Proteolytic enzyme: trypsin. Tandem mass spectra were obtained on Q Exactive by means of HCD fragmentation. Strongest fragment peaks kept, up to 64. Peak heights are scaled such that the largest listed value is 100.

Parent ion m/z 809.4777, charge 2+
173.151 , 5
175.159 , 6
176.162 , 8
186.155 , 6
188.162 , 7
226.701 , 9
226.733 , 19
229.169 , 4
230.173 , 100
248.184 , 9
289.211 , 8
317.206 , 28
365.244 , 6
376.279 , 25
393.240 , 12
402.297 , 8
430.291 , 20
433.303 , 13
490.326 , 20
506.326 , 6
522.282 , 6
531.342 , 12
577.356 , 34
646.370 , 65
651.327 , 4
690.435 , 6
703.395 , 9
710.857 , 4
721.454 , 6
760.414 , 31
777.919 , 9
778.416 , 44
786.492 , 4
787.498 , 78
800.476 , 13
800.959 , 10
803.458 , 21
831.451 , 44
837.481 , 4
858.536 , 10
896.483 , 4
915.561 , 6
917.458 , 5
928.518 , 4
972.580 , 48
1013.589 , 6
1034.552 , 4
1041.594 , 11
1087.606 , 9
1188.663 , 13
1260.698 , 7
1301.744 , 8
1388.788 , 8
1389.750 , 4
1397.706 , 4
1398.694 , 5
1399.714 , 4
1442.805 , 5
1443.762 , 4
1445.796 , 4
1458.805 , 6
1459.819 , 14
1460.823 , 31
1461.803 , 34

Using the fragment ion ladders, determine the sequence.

The precursor appears at m/z 809.4777 with charge 2+; its neutral mass is 1616.941 Da.

From a start of water plus a proton (19.018), the y ions read from the C-terminal end:
y1 376.279: +357.261 = K(+229.16)
y2 433.303: +57.024 = G
y3 490.326: +57.023 = G
y4 577.356: +87.030 = S
y5 690.435: +113.079 = L/I
y6 787.498: +97.063 = P
y7 858.536: +71.038 = A
y8 915.561: +57.025 = G
y9 972.580: +57.019 = G
y10 1087.606: +115.026 = D
y11 1188.663: +101.057 = T
y12 1301.744: +113.081 = L/I
Subtracting the last y ion from MH+: 316.20 = S with the terminal +229.16

b series, N-terminal end first, starting from the mass of a proton (1.007):
b1 317.206: +316.199 = S with the terminal +229.16
b2 430.291: +113.085 = L/I
b3 531.342: +101.051 = T
b4 646.370: +115.028 = D
b5 703.395: +57.025 = G
b6 760.414: +57.019 = G
b7 831.451: +71.037 = A
b8 928.518: +97.067 = P
b9 1041.594: +113.076 = L/I

With a calculated mass of 1616.914 Da, (+229.16)-SLTDGGAPISGGK(+229.16) is the matched peptide. The masses do not tell L from I, so that choice is not read from the ladders.

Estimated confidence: 0.99
Marked peaks:
230.173  intact tag
289.211  a1
317.206  b1
376.279  y1
402.297  a2
430.291  b2
433.303  y2
490.326  y3
531.342  b3
577.356  y4
646.370  b4
690.435  y5
703.395  b5
760.414  b6
787.498  y6
800.476  precursor-H2O^2
800.959  precursor-NH3^2
803.458  a7
831.451  b7
858.536  y7
915.561  y8
928.518  b8
972.580  y9
1013.589  a9
1041.594  b9
1087.606  y10
1188.663  y11
1301.744  y12